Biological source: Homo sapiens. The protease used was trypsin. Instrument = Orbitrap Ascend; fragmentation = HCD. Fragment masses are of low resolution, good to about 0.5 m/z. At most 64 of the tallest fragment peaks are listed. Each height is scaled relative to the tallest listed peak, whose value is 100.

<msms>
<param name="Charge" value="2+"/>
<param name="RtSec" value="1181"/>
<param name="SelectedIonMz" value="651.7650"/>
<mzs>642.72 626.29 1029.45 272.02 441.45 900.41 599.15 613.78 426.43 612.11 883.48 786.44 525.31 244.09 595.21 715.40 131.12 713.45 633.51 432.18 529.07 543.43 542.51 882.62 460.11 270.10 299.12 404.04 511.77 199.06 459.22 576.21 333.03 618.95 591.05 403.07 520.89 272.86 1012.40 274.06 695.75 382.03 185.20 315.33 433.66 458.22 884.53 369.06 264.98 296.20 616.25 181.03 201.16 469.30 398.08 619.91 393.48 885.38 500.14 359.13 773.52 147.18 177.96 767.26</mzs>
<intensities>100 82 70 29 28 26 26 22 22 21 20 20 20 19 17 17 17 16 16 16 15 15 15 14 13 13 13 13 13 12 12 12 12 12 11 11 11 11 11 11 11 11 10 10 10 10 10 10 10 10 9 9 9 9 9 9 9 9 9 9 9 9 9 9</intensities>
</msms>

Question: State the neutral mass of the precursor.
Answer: Neutral mass = 2 × (m/z − 1.00728) = 1301.515 Da.

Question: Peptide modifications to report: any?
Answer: Yes, specifically carbamidomethylation on C2, carbamidomethylation on C5, carbamidomethylation on C8 and a heavy SILAC label on R10.

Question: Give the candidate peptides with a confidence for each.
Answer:
1. LC(+57.02)ENC(+57.02)PSC(+57.02)PR(+10.01), 99%

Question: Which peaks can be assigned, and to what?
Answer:
y1 185.20
b3 403.07
b4-NH3 500.14
y9 2+ 595.21
y5 626.29
p-H2O 2+ 642.72
y6 786.44
y7 900.41
y8-NH3 1012.40
y8 1029.45

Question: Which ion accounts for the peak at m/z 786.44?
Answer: m/z 786.44 is identified as y6, representing the last 6 residues (CPSCPR), charge 1+.

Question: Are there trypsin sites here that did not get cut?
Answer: There are none.

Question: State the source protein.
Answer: Endoribonuclease Dicer (DICER1, Q9UPY3), residues 192 to 201.

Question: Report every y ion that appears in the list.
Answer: y1, y5, y6, y7, y8 and y9.